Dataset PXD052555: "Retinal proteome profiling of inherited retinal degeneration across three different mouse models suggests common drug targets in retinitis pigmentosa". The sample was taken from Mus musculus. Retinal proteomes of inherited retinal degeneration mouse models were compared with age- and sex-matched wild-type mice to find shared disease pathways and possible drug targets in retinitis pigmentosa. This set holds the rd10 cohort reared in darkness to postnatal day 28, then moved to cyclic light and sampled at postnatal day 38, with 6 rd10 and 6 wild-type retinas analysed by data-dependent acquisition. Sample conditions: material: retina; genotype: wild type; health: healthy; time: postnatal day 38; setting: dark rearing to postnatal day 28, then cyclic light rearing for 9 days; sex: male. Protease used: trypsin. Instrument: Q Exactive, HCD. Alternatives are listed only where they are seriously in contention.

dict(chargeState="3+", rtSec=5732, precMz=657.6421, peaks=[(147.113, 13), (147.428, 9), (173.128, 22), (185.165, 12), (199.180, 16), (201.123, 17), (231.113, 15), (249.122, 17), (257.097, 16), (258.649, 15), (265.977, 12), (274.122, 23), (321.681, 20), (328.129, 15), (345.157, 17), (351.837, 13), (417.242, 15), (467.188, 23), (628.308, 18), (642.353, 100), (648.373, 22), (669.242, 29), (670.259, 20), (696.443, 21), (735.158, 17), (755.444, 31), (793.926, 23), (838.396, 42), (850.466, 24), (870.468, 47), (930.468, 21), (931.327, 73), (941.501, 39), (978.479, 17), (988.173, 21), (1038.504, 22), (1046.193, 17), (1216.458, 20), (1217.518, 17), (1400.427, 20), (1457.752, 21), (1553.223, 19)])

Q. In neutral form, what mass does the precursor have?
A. M = (m/z − 1.00728) × 3 = 1969.904 Da.

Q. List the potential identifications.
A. HEAESDFDVADLPQLER (0.99)

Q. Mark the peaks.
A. y5^2 (321.681), y3 (417.242), b4 (467.188), y5 (642.353), b6 (669.242), y6 (755.444), y7 (870.468), b8 (931.327), y8 (941.501), b11 (1216.458)